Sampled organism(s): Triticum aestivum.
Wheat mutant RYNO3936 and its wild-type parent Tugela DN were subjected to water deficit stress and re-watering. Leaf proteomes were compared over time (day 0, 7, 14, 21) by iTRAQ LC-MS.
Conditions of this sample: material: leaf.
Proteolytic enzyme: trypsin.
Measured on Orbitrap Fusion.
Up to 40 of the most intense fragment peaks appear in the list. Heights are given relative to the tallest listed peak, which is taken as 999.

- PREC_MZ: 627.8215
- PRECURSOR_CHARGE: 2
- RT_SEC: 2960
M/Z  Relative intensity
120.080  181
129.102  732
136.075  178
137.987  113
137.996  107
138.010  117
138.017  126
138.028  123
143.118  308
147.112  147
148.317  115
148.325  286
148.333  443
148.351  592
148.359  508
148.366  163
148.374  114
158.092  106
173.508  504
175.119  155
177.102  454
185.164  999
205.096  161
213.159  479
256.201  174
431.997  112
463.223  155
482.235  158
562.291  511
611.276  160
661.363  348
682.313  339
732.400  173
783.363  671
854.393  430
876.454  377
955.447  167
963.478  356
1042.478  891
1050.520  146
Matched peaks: {"185.16": "a2", "1042.48": "y10", "783.36": "y7", "213.16": "b2", "854.39": "y8", "682.31": "y6", "136.08": "immonium Y", "955.45": "y9", "611.28": "y5", "482.24": "y4", "175.12": "y1", "158.09": "y1-NH3"}
What it could be:
- VLSTATAEYSGR, 0.99
PTMs: none | Mass error: +2.6 ppm | Intensity explained: 38% | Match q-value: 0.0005